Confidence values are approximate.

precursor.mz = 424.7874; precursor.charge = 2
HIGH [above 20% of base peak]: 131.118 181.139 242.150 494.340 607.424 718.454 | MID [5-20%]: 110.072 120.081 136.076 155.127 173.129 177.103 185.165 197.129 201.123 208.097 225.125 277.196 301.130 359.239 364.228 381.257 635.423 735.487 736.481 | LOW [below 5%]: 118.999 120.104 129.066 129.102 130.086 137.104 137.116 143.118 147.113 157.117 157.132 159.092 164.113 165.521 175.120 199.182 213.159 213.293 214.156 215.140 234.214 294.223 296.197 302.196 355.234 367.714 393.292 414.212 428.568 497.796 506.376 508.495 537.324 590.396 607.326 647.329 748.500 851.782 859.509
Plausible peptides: {"LQILSLR[Label:13C(6)]": "99%"}
Modified residues: a heavy SILAC label on R7
Precursor mass error: +1.9 ppm
Intensity explained: 57%
Cleavages seen: 6 of 6
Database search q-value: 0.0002
Taxon: Homo sapiens
Fragment annotation:
181.139 y1
294.223 y2
381.257 y3
494.340 y4
607.424 y5
735.487 y6
242.150 b2
355.234 b3
164.113 y1-NH3
277.196 y2-NH3
364.228 y3-NH3
590.396 y5-NH3
718.454 y6-NH3
359.239 y6-H2O²⁺
225.125 b2-NH3
214.156 a2
173.129 internal LS-CO
201.123 internal LS

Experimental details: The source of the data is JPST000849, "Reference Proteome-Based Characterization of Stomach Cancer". Sample source (organism): Homo sapiens. Digestion of the proteins employed trypsin. Fragment spectra were generated by HCD and measured on Q Exactive.